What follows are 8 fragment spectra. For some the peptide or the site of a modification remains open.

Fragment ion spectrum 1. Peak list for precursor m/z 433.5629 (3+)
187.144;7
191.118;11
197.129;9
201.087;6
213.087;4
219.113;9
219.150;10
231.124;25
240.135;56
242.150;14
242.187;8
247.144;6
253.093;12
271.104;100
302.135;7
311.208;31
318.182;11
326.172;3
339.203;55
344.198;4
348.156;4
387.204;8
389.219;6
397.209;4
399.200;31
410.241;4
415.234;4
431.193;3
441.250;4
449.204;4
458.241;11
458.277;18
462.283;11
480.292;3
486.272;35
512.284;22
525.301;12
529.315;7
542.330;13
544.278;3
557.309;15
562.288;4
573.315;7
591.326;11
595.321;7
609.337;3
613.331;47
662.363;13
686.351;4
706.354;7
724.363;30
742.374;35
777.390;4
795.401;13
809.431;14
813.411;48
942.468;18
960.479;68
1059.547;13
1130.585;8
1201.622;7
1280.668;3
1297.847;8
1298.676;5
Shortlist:
#1 PAAVFAETLKHD - 99%
Precursor error: +0.2 ppm
Protein: Large ribosomal subunit protein uL4B (RPL4B, P49626)
Taxon: Saccharomyces cerevisiae
Annotation: y2 271.104 | y3 399.200 | y4 512.284 | y5 613.331 | y6 742.374 | y7 813.411 | y8 960.479 | y9 1059.547 | y10 1130.585 | y11 1201.622 | b3 240.135 | b4 339.203 | b5 486.272 | b6 557.309 | b7 686.351 | y2-H2O 253.093 | y5-H2O 595.321 | y6-H2O 724.363 | y7-H2O 795.401 | y8-H2O 942.468 | a4 311.208 | a5 458.277 | a6 529.315 | parent 1298.676 | FA-CO internal 191.118 | AE internal 201.087 | FA internal 219.113 | VF-CO internal 219.150 | AAV internal 242.150 | LK internal 242.187 | VF internal 247.144 | AET internal 302.135 | AVF internal 318.182 | FAE internal 348.156 | AAVF internal 389.219 | FAET internal 449.204 | TLKH internal 480.292

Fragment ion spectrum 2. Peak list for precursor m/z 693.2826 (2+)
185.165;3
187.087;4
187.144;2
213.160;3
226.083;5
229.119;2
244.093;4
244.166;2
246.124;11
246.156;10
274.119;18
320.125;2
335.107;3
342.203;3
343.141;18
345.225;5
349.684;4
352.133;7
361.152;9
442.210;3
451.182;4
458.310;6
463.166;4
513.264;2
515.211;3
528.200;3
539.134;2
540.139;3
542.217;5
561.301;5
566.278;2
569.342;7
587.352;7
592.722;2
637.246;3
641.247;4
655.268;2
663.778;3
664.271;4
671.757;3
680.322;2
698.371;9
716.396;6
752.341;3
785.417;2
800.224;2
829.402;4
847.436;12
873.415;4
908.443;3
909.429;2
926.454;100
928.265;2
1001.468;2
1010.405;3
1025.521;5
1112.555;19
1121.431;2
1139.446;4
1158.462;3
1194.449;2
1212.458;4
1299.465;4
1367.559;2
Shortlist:
#1 LDEQMEELVAR plus an iron(III) ion in place of three protons (+52.911 Da), site not determined - 90%
Protein: Acetyl-CoA carboxylase (ACC1, Q00955)
Taxon: Saccharomyces cerevisiae
Annotation: y2 246.156 | y3 345.225 | y4 458.310 | y5 587.352 | y6 716.396 | y7 847.436 | b2 229.119 | b4 539.134 | b7 928.265 | y5-H2O 569.342 | y9-H2O 1139.446

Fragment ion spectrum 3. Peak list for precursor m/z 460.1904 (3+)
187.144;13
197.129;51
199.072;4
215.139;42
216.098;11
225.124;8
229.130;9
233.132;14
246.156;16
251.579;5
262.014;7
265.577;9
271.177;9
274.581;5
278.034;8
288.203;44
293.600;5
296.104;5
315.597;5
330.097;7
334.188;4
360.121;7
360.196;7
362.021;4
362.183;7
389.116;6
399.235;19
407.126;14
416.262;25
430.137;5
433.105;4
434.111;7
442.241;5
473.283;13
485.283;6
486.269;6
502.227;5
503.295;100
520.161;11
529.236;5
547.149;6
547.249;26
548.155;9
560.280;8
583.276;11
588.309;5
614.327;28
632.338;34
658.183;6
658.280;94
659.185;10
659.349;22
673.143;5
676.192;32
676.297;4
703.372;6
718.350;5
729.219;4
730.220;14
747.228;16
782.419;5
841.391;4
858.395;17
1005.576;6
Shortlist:
#1 EIHNEAESQLR with an iron(III) ion in place of three protons (+52.911 Da); the site is not settled - 90%
Protein: Fatty acid synthase subunit alpha (FAS2, P19097)
Taxon: Saccharomyces cerevisiae
Annotation: y2 288.203 | y3 416.262 | y4 503.295 | y5 632.338 | y6 703.372 | b3 433.105 | b4 547.149 | b5 676.192 | b6 747.228 | y2-NH3 271.177 | y3-NH3 399.235 | y4-H2O 485.283 | y4-NH3 486.269 | y5-H2O 614.327 | b2-H2O 278.034 | b5-H2O 658.183 | b6-H2O 729.219

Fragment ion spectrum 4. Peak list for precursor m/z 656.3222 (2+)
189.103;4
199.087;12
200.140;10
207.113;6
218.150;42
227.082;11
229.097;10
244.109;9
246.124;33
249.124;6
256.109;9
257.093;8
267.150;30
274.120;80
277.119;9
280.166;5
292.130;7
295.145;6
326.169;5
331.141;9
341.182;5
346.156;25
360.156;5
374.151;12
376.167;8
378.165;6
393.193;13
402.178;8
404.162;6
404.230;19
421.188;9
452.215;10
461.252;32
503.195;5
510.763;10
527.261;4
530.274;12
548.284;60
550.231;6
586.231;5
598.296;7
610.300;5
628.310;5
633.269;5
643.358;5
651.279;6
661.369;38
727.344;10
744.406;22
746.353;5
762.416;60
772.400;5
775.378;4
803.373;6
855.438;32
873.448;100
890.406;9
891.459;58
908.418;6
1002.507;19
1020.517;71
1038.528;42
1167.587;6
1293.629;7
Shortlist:
#1 GSFFE[Dehydrated]TLSGWAK - 70%
#2 GSFFET[Dehydrated]LSGWAK - 10%
These differ only in where the modification sits.
Protein: Acetyl-CoA carboxylase (ACC1, Q00955)
Taxon: Saccharomyces cerevisiae
Annotation (best match): y2 218.150 | y3 404.230 | y4 461.252 | y5 548.284 | y6 661.369 | y7 762.416 | y8 873.448 | y9 1020.517 | y9++ 510.763 | y10 1167.587 | b3 292.130 | b5 550.231 | b6 651.279 | b9 908.418 | y2-H2O 200.140 | y5-H2O 530.274 | y6-H2O 643.358 | y7-H2O 744.406 | y8-H2O 855.438 | y9-H2O 1002.507 | b3-H2O 274.120 | b4-H2O 421.188 | b6-H2O 633.269 | b7-H2O 746.353 | b9-H2O 890.406 | GW internal 244.109 | FF-CO internal 267.150 | FF internal 295.145 | E[Dehydrated]TL internal 326.169 | SGW internal 331.141 | FE[Dehydrated]T internal 360.156 | SGWA internal 402.178

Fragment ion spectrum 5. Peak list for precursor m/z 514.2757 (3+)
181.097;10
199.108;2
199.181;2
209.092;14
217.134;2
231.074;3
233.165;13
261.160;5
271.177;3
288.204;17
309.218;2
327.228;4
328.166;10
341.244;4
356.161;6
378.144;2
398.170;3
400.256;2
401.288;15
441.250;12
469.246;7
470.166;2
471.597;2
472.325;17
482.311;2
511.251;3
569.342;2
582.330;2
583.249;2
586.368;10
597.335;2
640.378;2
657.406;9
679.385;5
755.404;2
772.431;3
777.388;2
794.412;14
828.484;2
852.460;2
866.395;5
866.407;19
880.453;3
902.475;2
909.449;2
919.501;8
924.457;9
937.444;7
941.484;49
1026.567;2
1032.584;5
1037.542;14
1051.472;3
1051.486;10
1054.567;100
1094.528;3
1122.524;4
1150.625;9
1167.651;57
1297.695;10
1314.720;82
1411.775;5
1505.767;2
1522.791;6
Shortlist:
#1 EPFLLFDANAILR, carrying a sodium ion in place of a proton (+21.982 Da) at an undetermined site - 90%
Protein: Methionine--tRNA ligase, cytoplasmic (MES1, P00958)
Taxon: Saccharomyces cerevisiae
Annotation: y2 288.204 | y3 401.288 | y4 472.325 | y5 586.368 | y6 657.406 | y7 794.412 | y8 941.484 | y9 1054.567 | y10 1167.651 | y11 1314.720 | y12 1411.775 | y2-NH3 271.177 | y5-NH3 569.342 | y6-NH3 640.378 | y7-NH3 777.388 | y8-NH3 924.457 | y9-NH3 1037.542 | y10-NH3 1150.625 | y11-NH3 1297.695 | b2-H2O 209.092 | b3-H2O 356.161 | b4-H2O 469.246 | b5-H2O 582.330 | b7-H2O 866.407 | b8-H2O 937.444 | b9-H2O 1051.486 | b10-H2O 1122.524 | a2 199.108 | FL-CO internal 233.165 | FL internal 261.160 | LFD[Cation:Na] internal 398.170 | FD[Cation:Na]AN internal 470.166 | LLFD[Cation:Na] internal 511.251

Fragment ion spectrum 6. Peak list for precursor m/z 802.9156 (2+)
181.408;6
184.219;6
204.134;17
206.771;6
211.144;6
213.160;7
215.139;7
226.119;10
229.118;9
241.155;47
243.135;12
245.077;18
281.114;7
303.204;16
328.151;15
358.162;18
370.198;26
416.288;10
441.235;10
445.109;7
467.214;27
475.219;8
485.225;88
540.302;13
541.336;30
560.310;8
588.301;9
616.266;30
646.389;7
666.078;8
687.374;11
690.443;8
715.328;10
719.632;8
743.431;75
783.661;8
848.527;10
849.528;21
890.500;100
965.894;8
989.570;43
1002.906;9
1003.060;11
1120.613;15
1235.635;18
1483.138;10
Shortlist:
#1 [Formyl]-VLEDMVFPTEIVGK - 90%
Precursor error: -0.1 ppm
Protein: Small ribosomal subunit protein eS7B (RPS7B, P48164)
Taxon: Saccharomyces cerevisiae
Annotation: y2 204.134 | y3 303.204 | y4 416.288 | y7 743.431 | y8 890.500 | y9 989.570 | y10 1120.613 | y11 1235.635 | b2 241.155 | b3 370.198 | b4 485.225 | b5 616.266 | b6 715.328 | b4-H2O 467.214 | a2 213.160 | LE-CO internal 215.139 | LE internal 243.135 | ED internal 245.077 | PTE internal 328.151 | LED internal 358.162 | PTEI internal 441.235 | FPTE internal 475.219 | PTEIV internal 540.302

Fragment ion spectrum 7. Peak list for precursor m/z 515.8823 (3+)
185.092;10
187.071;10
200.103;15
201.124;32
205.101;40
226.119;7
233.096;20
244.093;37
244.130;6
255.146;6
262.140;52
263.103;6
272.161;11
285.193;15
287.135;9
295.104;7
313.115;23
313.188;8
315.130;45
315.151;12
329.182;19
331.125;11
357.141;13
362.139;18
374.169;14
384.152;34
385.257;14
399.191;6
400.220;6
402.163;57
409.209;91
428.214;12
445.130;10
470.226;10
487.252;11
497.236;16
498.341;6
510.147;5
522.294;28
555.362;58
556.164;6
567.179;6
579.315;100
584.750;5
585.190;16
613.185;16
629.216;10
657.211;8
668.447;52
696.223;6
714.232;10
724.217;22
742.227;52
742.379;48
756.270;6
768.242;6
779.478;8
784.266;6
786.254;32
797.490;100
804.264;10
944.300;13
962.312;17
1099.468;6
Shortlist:
#1 ETESGFEYGLFDK with an aluminium ion in place of three protons (+23.958 Da); the site is not settled - 90%
Protein: Acetyl-CoA carboxylase (ACC1, Q00955)
Taxon: Saccharomyces cerevisiae
Annotation: y2 262.140 | y3 409.209 | y4 522.294 | y5 579.315 | y6 742.379 | y9 1099.468 | b7 804.264 | y2-H2O 244.130 | y10-H2O++ 584.750 | b7-H2O 786.254 | SGFE[Cation:Al] internal 445.130

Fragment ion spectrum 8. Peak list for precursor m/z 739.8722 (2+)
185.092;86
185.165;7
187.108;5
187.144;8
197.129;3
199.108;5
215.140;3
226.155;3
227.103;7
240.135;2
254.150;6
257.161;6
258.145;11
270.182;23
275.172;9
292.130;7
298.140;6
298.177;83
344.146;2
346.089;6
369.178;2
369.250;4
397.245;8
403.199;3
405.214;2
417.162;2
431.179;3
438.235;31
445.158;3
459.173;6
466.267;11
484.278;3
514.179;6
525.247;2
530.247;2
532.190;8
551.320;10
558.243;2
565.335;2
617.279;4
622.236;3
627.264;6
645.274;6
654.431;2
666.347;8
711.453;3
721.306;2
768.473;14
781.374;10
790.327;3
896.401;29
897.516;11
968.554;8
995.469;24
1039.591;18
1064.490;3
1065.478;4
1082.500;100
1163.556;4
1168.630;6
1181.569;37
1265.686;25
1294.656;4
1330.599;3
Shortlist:
#1 [Delta:H(2)C(2)]-TGLVSVDDDIYQK - 85%
Precursor error: -0.1 ppm
Protein: Acetyl-CoA carboxylase (ACC1, Q00955)
Taxon: Saccharomyces cerevisiae
Annotation: y2 275.172 | y3 438.235 | y4 551.320 | y5 666.347 | y6 781.374 | y7 896.401 | y8 995.469 | y9 1082.500 | y10 1181.569 | y11 1294.656 | b2 185.092 | b3 298.177 | b4 397.245 | b5 484.278 | y2-H2O 257.161 | y2-NH3 258.145 | y9-H2O 1064.490 | y9-NH3 1065.478 | y10-H2O 1163.556 | b5-H2O 466.267 | b6-H2O 565.335 | a3 270.182 | a4 369.250 | VS internal 187.108 | YQ internal 292.130 | DDI internal 344.146 | DDD internal 346.089 | IYQ internal 405.214 | SVDD internal 417.162 | VDDD internal 445.158 | DDDI internal 459.173

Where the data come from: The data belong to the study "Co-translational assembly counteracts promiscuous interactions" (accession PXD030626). The sample was taken from Saccharomyces cerevisiae. The study asks whether structural motifs in yeast nucleoporins drive co-translational assembly of nuclear pore subcomplexes. Quantitative mass spectrometry of StrepII-tagged Nsp1 pull-downs compared complex composition between Nup57 wild-type and Nup57 mutant strains (alpha-beta domain deletion and CCS1 chimeras with Nup82). The enzyme used for digestion was trypsin. Tandem mass spectra were obtained on Orbitrap Fusion Lumos. Where isotope peaks gave a fragment's charge, it was converted to its singly charged m/z.